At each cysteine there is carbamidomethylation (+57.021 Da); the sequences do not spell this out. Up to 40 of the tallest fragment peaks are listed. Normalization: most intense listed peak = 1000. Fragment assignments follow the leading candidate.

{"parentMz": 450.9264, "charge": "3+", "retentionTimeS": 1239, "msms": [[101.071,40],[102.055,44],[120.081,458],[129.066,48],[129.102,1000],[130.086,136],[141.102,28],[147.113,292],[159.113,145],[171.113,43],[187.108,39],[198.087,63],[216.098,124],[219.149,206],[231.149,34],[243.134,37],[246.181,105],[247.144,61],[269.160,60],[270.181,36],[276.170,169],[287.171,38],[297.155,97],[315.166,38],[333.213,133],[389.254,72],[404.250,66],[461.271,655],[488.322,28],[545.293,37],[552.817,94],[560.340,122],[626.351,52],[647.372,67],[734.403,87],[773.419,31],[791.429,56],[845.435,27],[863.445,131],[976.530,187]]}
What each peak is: 147.113 y1 +K; 246.181 y2 +V; 333.213 y3 +S; 404.250 y4 +A; 461.271 y5 +G; 560.340 y6 +V; 647.372 y7 +S; 734.403 y8 +S; 863.445 y9 +E; 976.530 y10 +I; 552.817 y11(2+) +K; 626.351 y12(2+) +F; 247.144 b2 +VF; 488.322 b4 +KI; 791.429 b7 +ESS; 129.102 y1-H2O; 130.086 y1-NH3; 845.435 y9-H2O; 773.419 b7-H2O; 219.149 a2; 101.071 GA-CO internal; 129.066 GA internal; 159.113 SV-CO internal; 187.108 SV internal; 198.087 GAS-H2O internal; 216.098 GAS internal; 243.134 IE internal; 276.170 FK internal; 315.166 SVGA internal; 389.254 FKI internal; 102.055 E immonium; 120.081 F immonium
Proposed peptide: VFKIESSVGASVK
How sure: 99%
Modified residues: none
Precursor mass error: +1.4 ppm
Intensity explained: 93%
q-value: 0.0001
Protein match: Biotin-requiring enzyme (RIL182_02106, C7GDI7)
Location: 64-76
Protein's organism: Roseburia intestinalis
Measured neutral mass: 1349.757 Da

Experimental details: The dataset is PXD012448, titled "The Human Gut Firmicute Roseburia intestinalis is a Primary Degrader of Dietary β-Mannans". The sample derives from Roseburia intestinalis L1-82. Recorded for this sample: strain: L1-82; genome: PRJNA30005; medium: YCFA with 0.5% glucose; time: mid-exponential phase. The enzyme used for digestion was trypsin. Instrument: Q Exactive; fragmentation: HCD.